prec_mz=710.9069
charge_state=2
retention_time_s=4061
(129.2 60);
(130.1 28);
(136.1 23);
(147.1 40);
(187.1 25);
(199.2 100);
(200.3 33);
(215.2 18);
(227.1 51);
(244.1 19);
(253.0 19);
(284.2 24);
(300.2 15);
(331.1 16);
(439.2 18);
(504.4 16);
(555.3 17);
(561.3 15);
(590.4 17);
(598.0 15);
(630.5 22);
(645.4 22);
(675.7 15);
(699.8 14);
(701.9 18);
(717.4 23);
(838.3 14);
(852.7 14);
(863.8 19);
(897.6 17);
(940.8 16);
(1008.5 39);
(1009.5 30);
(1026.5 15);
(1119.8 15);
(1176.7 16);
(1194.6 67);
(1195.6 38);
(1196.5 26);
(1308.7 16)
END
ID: ILGEGSFSTVVLAK
Reliability: 0.99
Alternative assignments: none
Monoisotopic mass: 1419.7973 Da | Error: +1.3 ppm | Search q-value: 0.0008 | Residues the ladder does not order: G5-F7, T9-V11, L12-A13
Labelled peaks:
- 147.1: y1
- 331.1: y3
- 630.5: y6
- 717.4: y7
- 1008.5: y10
- 1194.6: y12
- 598.0: y12++
- 227.1: b2
- 284.2: b3
- 129.2: y1-H2O
- 645.4: y13-H2O++
- 199.2: a2
- 701.9: precursor-H2O++
- 1009.5: y10 isotope
- 1195.6: y12 isotope

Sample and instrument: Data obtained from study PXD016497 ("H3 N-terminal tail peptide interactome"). The origin of the sample is Xenopus laevis. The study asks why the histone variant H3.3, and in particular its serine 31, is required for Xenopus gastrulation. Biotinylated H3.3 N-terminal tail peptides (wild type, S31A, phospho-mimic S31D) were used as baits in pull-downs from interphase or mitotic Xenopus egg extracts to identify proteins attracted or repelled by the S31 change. The proteins had been digested by trypsin. Instrument: Orbitrap Fusion (fragmentation by HCD). Expect fragment mass errors of up to 0.5 m/z.